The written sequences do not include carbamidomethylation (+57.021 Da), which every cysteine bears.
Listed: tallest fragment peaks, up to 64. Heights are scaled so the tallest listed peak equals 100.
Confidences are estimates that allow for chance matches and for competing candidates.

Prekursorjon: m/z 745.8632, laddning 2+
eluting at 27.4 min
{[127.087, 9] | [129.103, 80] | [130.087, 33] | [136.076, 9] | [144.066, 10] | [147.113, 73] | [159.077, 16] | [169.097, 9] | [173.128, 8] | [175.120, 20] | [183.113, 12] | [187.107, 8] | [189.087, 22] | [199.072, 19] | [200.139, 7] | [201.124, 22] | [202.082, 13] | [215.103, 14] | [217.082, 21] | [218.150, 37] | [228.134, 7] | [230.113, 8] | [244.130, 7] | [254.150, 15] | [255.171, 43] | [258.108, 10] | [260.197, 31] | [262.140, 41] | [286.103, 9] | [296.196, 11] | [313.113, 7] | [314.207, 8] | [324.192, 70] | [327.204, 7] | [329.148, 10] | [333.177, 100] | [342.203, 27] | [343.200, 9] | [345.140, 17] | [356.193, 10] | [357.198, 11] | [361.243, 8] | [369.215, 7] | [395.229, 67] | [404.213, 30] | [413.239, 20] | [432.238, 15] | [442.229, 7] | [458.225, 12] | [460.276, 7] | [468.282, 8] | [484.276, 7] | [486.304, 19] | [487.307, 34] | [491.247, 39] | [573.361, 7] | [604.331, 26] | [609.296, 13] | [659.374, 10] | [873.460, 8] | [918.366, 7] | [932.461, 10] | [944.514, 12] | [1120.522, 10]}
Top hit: VDSEKEDDIAELK (0.99)
Modified residues: none
Elemental formula: C62H103N15O27
Calculated mass: 1489.7148 Da
Error: -2.0 ppm
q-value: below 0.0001
Source protein: Rap1 GTPase-GDP dissociation stimulator 1 (RAP1GDS1, A0ABI7Y9G1)
Residues: 278-290
Species: Felis catus
Measured neutral mass: 1489.712 Da
Labelled peaks: 129.10 = y1-H2O, 130.09 = y1-NH3, 147.11 = y1, 187.11 = a2, 215.10 = b2, 260.20 = y2, 460.28 = y4, 573.36 = y5, 918.37 = b8, 932.46 = y8

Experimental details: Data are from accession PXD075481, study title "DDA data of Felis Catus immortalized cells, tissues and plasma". The sample material stems from Felis catus. The sample: material: brain tissue; health: healthy. Digested with trypsin. Fragmentation by HCD; spectra measured on Q Exactive HF.